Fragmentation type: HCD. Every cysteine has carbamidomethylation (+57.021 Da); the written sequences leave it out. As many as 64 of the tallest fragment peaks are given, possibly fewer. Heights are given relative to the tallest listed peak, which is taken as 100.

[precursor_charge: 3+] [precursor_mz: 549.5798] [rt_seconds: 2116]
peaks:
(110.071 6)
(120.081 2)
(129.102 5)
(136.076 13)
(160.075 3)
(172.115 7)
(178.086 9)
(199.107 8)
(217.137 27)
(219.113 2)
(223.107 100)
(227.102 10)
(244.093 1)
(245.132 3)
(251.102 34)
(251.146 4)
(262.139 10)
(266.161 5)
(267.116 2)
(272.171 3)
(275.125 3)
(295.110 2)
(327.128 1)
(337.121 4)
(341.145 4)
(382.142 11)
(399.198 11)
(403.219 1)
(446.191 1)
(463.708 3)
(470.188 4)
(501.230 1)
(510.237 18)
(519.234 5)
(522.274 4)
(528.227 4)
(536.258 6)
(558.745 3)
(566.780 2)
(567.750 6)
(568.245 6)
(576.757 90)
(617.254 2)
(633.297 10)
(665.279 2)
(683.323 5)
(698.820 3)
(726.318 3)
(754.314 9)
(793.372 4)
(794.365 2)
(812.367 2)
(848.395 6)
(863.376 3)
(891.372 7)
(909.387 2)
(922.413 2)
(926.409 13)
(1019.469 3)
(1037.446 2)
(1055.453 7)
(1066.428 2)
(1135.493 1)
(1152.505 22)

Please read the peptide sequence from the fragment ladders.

The precursor ion at m/z 549.5798 carries charge 3+, so its neutral mass is 1645.718 Da.

y ladder, starting at 19.018 for water plus a proton, read from the C-terminus:
y2 262.139: +243.121 = maybe D + K, or R + S; order not shown
y3 399.198: +137.059 = H
y4 536.258: +137.060 = H
y5 683.323: +147.065 = F
y6 812.367: +129.044 = E
y7 926.409: +114.042 = N
y8 1055.453: +129.044 = E
y9 1152.505: +97.052 = P
Step from the last y ion to MH+: 494.22 = an unresolved gap

In the b series, reading runs from the N-terminus and begins at a proton (1.007):
b2 251.102: +250.095 = maybe S + Y; order not shown
b3 382.142: +131.040 = M

Between the cleavages of b 382.142 and y 1152.505, by the precursor mass: 113.09 = L/I

These singly charged ions give only part of the sequence: [250.095 Da]MLPENEFHH[243.121 Da]. I and L are not distinguished.

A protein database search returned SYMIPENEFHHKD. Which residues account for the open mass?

- SY: calculated 250.095, observed 250.095
- KD: calculated 243.122, observed 243.121
The peptide's calculated mass is 1645.719 Da.

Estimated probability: 0.99
Peaks accounted for: {"223.11": "a2", "576.76": "y9^2", "251.10": "b2", "217.14": "internal-MI-CO", "1152.51": "y9", "136.08": "imm Y", "926.41": "y7", "399.20": "y3", "382.14": "b3", "227.10": "internal-PE", "262.14": "y2", "633.30": "y10^2", "754.31": "internal-PENEFH", "199.11": "internal-PE-CO", "1055.45": "y8", "568.25": "y9-NH3^2", "567.75": "y9-H2O^2", "110.07": "imm H", "536.26": "y4", "683.32": "y5", "266.16": "internal-HK", "519.23": "y4-NH3", "470.19": "internal-PENE", "528.23": "y8^2", "341.15": "internal-PEN", "245.13": "internal-MI", "698.82": "y11^2", "463.71": "y7^2", "275.13": "internal-HH", "267.12": "internal-YM-CO", "812.37": "y6", "617.25": "internal-PENEF", "1037.45": "y8-H2O", "295.11": "internal-YM", "909.39": "y7-NH3", "120.08": "imm F", "403.22": "internal-HHK", "244.09": "internal-EN"}